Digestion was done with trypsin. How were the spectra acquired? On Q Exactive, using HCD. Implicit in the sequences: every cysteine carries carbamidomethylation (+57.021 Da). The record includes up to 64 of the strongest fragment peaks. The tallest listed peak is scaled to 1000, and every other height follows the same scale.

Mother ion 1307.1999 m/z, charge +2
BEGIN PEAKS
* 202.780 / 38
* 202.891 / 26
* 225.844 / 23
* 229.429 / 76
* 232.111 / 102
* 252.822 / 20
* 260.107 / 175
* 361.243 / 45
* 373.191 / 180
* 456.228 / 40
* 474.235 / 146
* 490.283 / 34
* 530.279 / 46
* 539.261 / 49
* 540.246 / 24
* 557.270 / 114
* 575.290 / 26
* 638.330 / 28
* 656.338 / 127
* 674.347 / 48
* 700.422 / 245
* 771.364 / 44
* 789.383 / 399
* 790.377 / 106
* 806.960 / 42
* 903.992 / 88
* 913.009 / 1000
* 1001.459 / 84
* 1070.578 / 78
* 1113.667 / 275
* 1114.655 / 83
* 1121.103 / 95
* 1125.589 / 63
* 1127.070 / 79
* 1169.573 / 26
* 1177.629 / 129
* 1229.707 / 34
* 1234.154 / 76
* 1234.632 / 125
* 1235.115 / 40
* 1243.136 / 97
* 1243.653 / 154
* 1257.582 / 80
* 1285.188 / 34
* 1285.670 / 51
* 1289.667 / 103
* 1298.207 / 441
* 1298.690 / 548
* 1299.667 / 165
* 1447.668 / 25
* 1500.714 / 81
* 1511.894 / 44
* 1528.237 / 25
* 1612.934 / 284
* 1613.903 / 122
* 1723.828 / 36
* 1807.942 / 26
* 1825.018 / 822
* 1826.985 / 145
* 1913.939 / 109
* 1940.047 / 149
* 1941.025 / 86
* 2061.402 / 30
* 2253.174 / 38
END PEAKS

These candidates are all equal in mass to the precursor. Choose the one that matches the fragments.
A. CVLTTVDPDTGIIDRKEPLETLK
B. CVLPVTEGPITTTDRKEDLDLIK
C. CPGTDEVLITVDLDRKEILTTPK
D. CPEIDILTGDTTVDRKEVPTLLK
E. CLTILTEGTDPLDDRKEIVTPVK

A. Looking at matched b and y ions, we get 25 for A, 5 for B, 1 for C, 1 for D and 1 for E.

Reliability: 0.99
Explained peaks: 361.24 is y_3, 490.28 is y_4, 700.42 is y_6, 1113.67 is y_9, 1511.89 is y_13, 1612.93 is y_14, 806.96 is y_14(2+), 1825.02 is y_16, 913.01 is y_16(2+), 1940.05 is y_17, 1070.58 is y_19(2+), 1121.10 is y_20(2+), 1177.63 is y_21(2+), 260.11 is b_2, 373.19 is b_3, 474.24 is b_4, 575.29 is b_5, 674.35 is b_6, 789.38 is b_7, 1001.46 is b_9, 1500.71 is b_14, 1913.94 is b_17, 2253.17 is b_20, 1127.07 is b_20(2+), 1234.15 is b_22(2+), 903.99 is y_16-18(2+), 456.23 is b_4-18, 557.27 is b_5-18, 656.34 is b_6-18, 771.36 is b_7-18, 232.11 is a_2, 1298.21 is parent-18(2+), 1298.69 is parent-17(2+)